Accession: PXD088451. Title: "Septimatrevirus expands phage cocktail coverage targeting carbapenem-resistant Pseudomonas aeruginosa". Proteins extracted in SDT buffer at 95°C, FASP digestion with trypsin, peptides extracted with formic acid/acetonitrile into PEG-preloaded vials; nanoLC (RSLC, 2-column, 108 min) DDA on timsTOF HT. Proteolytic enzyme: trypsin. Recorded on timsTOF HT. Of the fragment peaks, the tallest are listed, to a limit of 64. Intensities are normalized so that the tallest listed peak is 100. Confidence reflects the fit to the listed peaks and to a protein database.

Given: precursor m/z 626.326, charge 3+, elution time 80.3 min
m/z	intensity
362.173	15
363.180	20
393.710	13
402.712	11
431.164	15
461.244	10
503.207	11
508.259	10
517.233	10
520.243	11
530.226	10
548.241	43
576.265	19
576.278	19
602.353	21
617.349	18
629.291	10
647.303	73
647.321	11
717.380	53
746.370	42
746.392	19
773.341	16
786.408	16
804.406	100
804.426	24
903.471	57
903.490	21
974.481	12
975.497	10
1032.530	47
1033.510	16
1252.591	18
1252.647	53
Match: VADDFVVVEVSDNVELK
Confidence: 0.99
Modifications: none; Explained intensity: 64%; Residues the ladder does not order: V1-F5, N13-K17
Fragment annotation: y(7)+ (804.406), b(6)+ (647.303), y(8)+ (903.471), y(6)+ (717.380), y(9)+ (1032.530), b(5)+ (548.241), b(7)+ (746.370), y(5)+ (602.353), y(7)-H2O+ (786.408), int DFV (362.173), y(7)-H2O++ (393.710), b(9)+ (974.481), a(5)+ (520.243), y(7)++ (402.712), b(6)-H2O+ (629.291), b(5)-H2O+ (530.226), y(9)-NH3++ (508.259)